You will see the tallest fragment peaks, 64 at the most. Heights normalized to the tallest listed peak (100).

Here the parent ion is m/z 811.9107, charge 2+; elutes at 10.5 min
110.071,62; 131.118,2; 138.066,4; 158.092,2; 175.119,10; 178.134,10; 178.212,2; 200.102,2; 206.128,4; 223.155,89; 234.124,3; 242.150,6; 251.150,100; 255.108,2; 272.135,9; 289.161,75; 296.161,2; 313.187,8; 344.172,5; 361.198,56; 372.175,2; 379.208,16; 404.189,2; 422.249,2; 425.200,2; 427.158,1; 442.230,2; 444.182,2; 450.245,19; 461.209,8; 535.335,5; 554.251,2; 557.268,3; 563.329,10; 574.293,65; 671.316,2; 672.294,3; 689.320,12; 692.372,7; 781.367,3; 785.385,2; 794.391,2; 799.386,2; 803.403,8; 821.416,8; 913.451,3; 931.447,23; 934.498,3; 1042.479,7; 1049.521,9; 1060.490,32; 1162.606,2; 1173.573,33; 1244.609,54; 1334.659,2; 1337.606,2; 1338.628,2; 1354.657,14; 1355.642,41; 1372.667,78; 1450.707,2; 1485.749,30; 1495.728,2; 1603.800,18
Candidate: HLQALEELDLGDNR
Confidence: 0.99
PTMs: none
Mass error: +0.5 ppm
Observed mass: 1621.807 Da
Peak assignments: b_2 (251.150), a_2 (223.155), y_12 (1372.667), y_2 (289.161), y_5 (574.293), immonium H (110.071), b_3-H2O (361.198), y_11 (1244.609), y_12-NH3 (1355.642), y_10 (1173.573), y_9 (1060.490), y_13 (1485.749), y_8 (931.447), b_4 (450.245), b_3 (379.208), y_12-H2O (1354.657), y_6 (689.320), b_5 (563.329), y_1 (175.119), b_9 (1049.521), y_2-NH3 (272.135), int. LQA (313.187), precursor-NH3++ (803.403), y_4 (461.209), b_7 (821.416), b_6 (692.372), y_9-H2O (1042.479), int. LQ (242.150), a_5 (535.335), y_6-NH3 (672.294), y_5-NH3 (557.268), b_8 (934.498), y_3 (404.189), a_4 (422.249), b_12 (1334.659), int. LEE (372.175), y_4-NH3 (444.182), b_10 (1162.606), y_6-H2O (671.316), int. QA (200.102), int. QALE (442.230), y_1-NH3 (158.092)

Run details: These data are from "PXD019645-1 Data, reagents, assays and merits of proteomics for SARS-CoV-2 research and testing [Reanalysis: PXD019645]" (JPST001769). Proteolysis was carried out with trypsin. MS instrument: Orbitrap Fusion Lumos.